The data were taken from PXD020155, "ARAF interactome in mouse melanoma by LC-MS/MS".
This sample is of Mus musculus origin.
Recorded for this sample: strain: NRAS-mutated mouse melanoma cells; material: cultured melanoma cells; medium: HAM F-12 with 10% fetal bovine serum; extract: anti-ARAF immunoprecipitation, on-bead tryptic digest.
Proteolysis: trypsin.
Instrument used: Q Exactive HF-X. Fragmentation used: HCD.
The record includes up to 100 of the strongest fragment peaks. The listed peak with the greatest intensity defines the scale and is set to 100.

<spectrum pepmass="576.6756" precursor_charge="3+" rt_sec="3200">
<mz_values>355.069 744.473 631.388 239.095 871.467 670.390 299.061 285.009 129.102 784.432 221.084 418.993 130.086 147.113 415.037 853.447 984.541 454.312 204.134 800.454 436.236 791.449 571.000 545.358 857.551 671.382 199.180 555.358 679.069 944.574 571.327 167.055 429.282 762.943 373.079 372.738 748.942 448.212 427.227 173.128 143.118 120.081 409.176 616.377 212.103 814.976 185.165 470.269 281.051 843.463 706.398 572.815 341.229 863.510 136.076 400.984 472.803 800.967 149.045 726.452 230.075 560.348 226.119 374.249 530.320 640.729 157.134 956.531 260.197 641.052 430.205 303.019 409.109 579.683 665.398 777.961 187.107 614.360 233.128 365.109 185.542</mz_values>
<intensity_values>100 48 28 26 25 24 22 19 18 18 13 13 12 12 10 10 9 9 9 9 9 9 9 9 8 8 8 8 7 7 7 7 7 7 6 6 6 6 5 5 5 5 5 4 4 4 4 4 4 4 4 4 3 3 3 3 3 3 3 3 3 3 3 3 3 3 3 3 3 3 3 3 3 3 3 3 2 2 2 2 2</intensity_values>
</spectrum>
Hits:
1. RIALTDNSLIARSLGK (0.99)
Modifications: none | Theoretical neutral mass: 1727.0054 Da | Explained intensity: 46% | Bonds covered: 12 of 15 | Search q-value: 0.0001 | Protein match: Large ribosomal subunit protein uL30 (Rpl7, P14148) | Residues: 188-203 | Measured neutral mass: 1727.005 Da | Residues the ladder does not order: R1-A3, R12-S13
Peak annotations:
| m/z | ion |
|---|---|
| 129.102 | y1-H2O |
| 130.086 | y1-NH3 |
| 147.113 | y1 |
| 187.107 | y2-NH3 |
| 204.134 | y2 |
| 230.075 | internal DN |
| 341.229 | b3 |
| 372.738 | y7++ |
| 427.227 | b8-H2O++ |
| 429.282 | y8++ |
| 436.236 | b8++ |
| 454.312 | b4 |
| 472.803 | y9++ |
| 555.358 | b5 |
| 560.348 | y5 |
| 571.000 | precursor-NH3+++ |
| 614.360 | y6-NH3 |
| 631.388 | y6 |
| 670.390 | b6 |
| 706.398 | b13++ |
| 726.452 | y7-H2O |
| 744.473 | y7 |
| 762.943 | b14++ |
| 777.961 | y15-NH3++ |
| 784.432 | b7 |
| 791.449 | b15++ |
| 843.463 | a8 |
| 853.447 | b8-H2O |
| 857.551 | y8 |
| 871.467 | b8 |
| 944.574 | y9 |
| 984.541 | b9 |